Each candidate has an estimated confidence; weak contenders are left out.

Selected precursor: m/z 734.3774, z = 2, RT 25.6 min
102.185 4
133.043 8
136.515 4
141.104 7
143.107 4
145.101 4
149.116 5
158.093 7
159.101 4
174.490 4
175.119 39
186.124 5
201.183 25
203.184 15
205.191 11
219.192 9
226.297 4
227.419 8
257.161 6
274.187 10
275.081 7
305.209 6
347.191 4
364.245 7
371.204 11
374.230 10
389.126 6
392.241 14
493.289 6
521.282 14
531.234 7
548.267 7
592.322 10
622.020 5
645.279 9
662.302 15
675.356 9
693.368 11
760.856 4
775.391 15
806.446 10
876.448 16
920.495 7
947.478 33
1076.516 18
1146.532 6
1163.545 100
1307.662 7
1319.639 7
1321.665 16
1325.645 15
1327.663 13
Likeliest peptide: [+304.2054]-SEATLNC[+57.0215]NVR 99%
Intensity explained: 50%
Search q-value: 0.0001
Annotated peaks: 133.043 imm(C(cam)), 158.093 y1-NH3, 175.119 y1, 257.161 y2-NH3, 274.187 y2, 275.081 internal NC[+57.0215], 305.209 cleaved tag, 364.245 a1, 371.204 y3-NH3, 389.126 internal NC[+57.0215]N, 392.241 b1, 493.289 a2, 521.282 b2, 531.234 y4-NH3, 548.267 y4, 592.322 b3, 645.279 y5-NH3, 662.302 y5, 675.356 b4-H2O, 693.368 b4, 775.391 y6, 806.446 b5, 876.448 y7, 920.495 b6, 947.478 y8, 1076.516 y9

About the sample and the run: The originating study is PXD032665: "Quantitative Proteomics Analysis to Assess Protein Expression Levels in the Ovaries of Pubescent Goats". The origin of the sample is Capra hircus. Sample details: strain: Anhui white goat; material: ovary; itraq mix: prepubertal and pubertal ovaries. Digest: trypsin. Measured on Q Exactive HF.